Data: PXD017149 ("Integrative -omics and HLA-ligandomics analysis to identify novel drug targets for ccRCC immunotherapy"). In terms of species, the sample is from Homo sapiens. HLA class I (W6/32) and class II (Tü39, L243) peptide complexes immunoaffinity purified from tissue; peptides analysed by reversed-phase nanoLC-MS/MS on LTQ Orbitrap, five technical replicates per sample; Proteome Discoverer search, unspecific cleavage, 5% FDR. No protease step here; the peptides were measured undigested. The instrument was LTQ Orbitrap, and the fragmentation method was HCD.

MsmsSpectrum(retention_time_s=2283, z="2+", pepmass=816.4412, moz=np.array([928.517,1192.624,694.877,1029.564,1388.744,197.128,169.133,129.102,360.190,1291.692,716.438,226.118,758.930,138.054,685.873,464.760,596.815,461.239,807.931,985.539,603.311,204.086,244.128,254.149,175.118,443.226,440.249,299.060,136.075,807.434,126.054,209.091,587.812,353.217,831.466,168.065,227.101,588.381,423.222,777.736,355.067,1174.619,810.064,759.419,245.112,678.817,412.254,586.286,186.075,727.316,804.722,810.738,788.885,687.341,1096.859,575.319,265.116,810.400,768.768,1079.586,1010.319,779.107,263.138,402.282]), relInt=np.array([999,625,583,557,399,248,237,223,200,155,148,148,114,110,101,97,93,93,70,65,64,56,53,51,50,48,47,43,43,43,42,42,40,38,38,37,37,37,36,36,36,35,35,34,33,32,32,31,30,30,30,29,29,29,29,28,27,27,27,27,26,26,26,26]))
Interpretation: DKPVYTPDQSVKVR (confidence 0.99)
PTMs: none
Elemental formula: C72H118N20O23
Monoisotopic mass: 1630.8679 Da
Precursor error: -0.0 ppm
Bonds covered: 11 of 13
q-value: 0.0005
Protein: Complement C5 (C5, P01031)
Explained peaks:
y1 +R: 175.118
y3 +KV: 402.282
y5 +SV: 588.381
y6 +Q: 716.438
y7 +D: 831.466
y8 +P: 928.517
y8^2: 464.760
y9 +T: 1029.564
y10 +Y: 1192.624
y10^2: 596.815
y11 +V: 1291.692
y12 +P: 1388.744
y12^2: 694.877
y13^2 +K: 758.930
b2 +DK: 244.128
b4 +PV: 440.249
b5 +Y: 603.311
y10-18: 1174.619
y10-18^2: 587.812
y12-18^2: 685.873
b2-18: 226.118
b2-17: 227.101
b4-17: 423.222
b5-17: 586.286
a4: 412.254
a5: 575.319
p-18^2: 807.434
p-17^2: 807.931
internal-PV-28: 169.133
internal-PV: 197.128
internal-VY: 263.138
internal-YT: 265.116
internal-PVY: 360.190
internal-PVYT: 461.239
imm(Y): 136.075